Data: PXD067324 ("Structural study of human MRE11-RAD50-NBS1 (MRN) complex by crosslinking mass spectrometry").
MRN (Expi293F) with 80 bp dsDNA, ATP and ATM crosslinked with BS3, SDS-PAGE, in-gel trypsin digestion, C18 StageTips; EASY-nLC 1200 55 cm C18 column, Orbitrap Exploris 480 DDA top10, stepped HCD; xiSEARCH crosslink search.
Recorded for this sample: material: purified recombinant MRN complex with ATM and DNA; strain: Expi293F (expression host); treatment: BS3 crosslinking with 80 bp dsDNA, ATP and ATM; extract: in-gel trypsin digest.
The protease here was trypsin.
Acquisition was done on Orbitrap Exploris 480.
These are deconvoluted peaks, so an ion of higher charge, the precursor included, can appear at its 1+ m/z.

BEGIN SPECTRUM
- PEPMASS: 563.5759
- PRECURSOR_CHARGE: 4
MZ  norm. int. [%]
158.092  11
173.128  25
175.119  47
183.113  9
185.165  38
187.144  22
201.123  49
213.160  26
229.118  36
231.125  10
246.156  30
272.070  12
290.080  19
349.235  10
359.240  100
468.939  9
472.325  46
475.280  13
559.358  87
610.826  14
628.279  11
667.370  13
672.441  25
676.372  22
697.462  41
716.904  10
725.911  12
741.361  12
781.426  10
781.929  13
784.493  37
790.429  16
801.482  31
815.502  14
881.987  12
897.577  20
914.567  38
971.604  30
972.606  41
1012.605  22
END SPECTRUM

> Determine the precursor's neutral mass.
That works out to 2250.274 Da: (m/z − 1.00728) × 4.

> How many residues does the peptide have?
19 residues long.

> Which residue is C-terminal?
R (arginine).

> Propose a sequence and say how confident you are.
{"EC(cam)IKDILTKHLVELSILAR": "almost certain, 99%"}

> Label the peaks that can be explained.
158.09: y1-17
173.13: internal-LS-28
175.12: y1
183.11: internal-LS-18
185.17: internal-LV-28
201.12: internal-LS
213.16: internal-LV
229.12: internal-DI
246.16: y2
272.07: b2-18
290.08: b2
359.24: y3
472.33: y4
559.36: y5
610.83: b10-18^2
628.28: b5-18
667.37: b11-18^2
672.44: y6
676.37: b11^2
716.90: b12-18^2
725.91: b12^2
741.36: b6-18
781.43: b13-18^2
781.93: b13-18^2 13C
790.43: b13^2
801.48: y7
972.61: y17-18^2